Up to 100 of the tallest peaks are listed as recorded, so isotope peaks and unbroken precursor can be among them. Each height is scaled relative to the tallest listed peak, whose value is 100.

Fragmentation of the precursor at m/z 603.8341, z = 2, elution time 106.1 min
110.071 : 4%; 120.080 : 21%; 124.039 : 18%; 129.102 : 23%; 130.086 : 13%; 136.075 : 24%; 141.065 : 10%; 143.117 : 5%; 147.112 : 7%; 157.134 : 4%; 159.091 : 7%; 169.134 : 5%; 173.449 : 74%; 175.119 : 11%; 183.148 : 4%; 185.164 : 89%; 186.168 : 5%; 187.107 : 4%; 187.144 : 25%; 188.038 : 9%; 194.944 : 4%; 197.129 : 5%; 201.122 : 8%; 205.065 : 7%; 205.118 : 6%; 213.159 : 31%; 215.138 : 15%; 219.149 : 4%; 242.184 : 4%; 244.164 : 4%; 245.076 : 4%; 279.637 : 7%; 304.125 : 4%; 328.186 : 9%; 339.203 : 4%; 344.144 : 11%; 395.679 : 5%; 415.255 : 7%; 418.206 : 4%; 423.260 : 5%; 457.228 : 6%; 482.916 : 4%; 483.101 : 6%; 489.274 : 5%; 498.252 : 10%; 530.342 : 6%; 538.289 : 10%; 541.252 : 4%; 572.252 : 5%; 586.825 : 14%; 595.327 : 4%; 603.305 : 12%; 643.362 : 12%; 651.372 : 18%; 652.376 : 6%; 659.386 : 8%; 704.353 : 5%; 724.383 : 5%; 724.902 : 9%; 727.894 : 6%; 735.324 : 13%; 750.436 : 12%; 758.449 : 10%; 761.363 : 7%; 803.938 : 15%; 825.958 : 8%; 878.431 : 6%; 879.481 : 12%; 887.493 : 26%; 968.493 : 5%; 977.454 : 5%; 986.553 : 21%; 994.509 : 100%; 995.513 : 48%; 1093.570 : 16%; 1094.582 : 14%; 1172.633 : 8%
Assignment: IVDEVIDYIK
P(correct): 99%
Lower-ranked matches: none
Modified residues: none | Chemical formula: C56H91N11O18 | Precursor error: -0.6 ppm | Share of listed intensity explained: 47% | Cleavages seen: 8 of 9 | Protein: Thiamine-binding protein (WMQ36_30150, A0ABV1DFV7) | Organism: Enterocloster hominis | Observed mass: 1205.654 Da | Order taken from the database: Y8-I9
Assigned peaks: y_1 = 147.11, y_3 = 423.26, y_4 = 538.29, y_5 = 651.37, y_6 = 750.44, y_7 = 879.48, y_8 = 994.51, y_9 = 1093.57, b_2 = 213.16, b_3 = 328.19, b_4 = 457.23, y_1-H2O = 129.10, y_1-NH3 = 130.09, y_2-H2O = 242.18, a_2 = 185.16, precursor-NH3 2+ = 595.33, int. VDE = 344.14, immonium Y = 136.08, a_2 isotope = 186.17, y_5 isotope = 652.38, y_8 isotope = 995.51, y_9 isotope = 1094.58
Probable second peptide in the scan: GM(+15.99)GTYLWVEVENIKR, 3+, precursor 604.31. Ions: y_1 = 175.12, b_2 = 205.07, y_4 = 530.34, y_5 = 659.39, y_6 = 758.45, y_7 = 887.49, y_9 = 1172.63

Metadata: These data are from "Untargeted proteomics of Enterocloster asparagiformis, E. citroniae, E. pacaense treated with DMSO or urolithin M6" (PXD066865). Sample details: material: cell lysate; treatment: vehicle (DMSO); time: 4 h. Digestion enzyme: trypsin. Recorded on Orbitrap Fusion.